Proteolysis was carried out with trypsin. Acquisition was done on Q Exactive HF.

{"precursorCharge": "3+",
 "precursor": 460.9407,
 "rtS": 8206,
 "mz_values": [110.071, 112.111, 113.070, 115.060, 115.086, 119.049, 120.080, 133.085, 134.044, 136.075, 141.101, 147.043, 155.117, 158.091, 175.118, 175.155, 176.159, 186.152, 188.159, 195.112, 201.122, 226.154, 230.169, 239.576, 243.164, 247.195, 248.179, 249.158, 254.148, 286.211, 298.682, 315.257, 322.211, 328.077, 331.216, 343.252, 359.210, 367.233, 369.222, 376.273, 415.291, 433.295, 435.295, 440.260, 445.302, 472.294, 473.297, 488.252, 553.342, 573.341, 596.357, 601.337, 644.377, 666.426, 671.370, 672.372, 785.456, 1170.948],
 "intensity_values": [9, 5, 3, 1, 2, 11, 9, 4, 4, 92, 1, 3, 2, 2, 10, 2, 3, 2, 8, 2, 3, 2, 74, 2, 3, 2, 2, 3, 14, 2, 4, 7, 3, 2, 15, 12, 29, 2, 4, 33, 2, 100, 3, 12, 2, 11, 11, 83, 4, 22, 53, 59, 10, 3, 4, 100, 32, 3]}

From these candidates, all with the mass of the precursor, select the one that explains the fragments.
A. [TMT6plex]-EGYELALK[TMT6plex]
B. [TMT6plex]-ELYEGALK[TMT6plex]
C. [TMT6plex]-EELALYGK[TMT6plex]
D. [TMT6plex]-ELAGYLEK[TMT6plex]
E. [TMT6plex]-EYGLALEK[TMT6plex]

Final answer: C, [TMT6plex]-EELALYGK[TMT6plex].

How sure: 0.99
Ions assigned:
136.075,immonium Y
230.169,intact tag
298.682,y3++
331.216,a1+
359.210,b1+
376.273,y1+
433.295,y2+
488.252,b2+
573.341,a3+
596.357,y3+
601.337,b3+
644.377,a4+
672.372,b4+
785.456,b5+